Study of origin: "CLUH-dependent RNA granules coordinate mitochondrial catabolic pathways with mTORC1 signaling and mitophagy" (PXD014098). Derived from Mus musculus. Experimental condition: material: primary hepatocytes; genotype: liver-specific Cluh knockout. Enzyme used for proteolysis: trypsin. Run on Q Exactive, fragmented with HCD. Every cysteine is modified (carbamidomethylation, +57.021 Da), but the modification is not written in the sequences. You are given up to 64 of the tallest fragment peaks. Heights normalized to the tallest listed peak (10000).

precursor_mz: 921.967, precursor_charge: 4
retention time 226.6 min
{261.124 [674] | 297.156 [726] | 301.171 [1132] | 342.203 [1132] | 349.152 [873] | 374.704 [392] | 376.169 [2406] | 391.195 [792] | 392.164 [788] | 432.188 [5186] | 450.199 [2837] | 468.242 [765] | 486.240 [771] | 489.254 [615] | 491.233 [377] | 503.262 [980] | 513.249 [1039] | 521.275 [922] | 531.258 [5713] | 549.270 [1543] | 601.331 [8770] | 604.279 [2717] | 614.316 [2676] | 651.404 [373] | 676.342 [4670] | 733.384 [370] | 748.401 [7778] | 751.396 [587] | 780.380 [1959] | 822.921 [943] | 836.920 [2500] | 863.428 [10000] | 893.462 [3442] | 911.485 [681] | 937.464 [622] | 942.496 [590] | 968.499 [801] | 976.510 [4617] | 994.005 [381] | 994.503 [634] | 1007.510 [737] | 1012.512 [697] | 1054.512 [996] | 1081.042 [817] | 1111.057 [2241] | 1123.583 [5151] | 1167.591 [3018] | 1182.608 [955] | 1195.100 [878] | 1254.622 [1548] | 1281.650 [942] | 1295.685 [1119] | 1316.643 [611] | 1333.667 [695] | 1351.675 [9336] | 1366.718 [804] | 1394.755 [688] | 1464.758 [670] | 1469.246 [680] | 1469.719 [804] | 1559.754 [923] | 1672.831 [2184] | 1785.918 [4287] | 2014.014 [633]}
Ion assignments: 391.195 y3 +SER, 601.331 y5 +PL, 301.171 y5 2+, 748.401 y6 +F, 374.704 y6 2+, 863.428 y7 +D, 976.510 y8 +L, 1123.583 y9 +F, 1254.622 y10 +M, 1351.675 y11 +P, 676.342 y11 2+, 1464.758 y12 +I, 349.152 b3 +SFN, 450.199 b4 +T, 549.270 b5 +V, 1054.512 b18 2+, 1111.057 b19 2+ +I, 1167.591 b20 2+ +I, 1281.650 b22 2+ +PM, 1469.246 b25 2+ +FLD, 1333.667 y11-H2O, 432.188 b4-H2O, 531.258 b5-H2O, 521.275 a5, 261.124 int. PY, 376.169 int. PMF, 392.164 int. PYM, 489.254 int. IPMF, 491.233 int. VPYM, 604.279 int. PMFLD
Putative peptide: SFNTVPYMVGINKHEFGWIIPMFLDFPLSER, high
Modified residues: none
Molecular formula: C175H254N40O44S2
Share of listed intensity explained: 70%
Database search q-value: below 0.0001
Protein: Liver carboxylesterase 1 (Ces1, Q8VCC2)
Protein's organism: Mus musculus
Order not fixed by the main ion series: S1-N3, P6-W18, P27-L28, S29-R31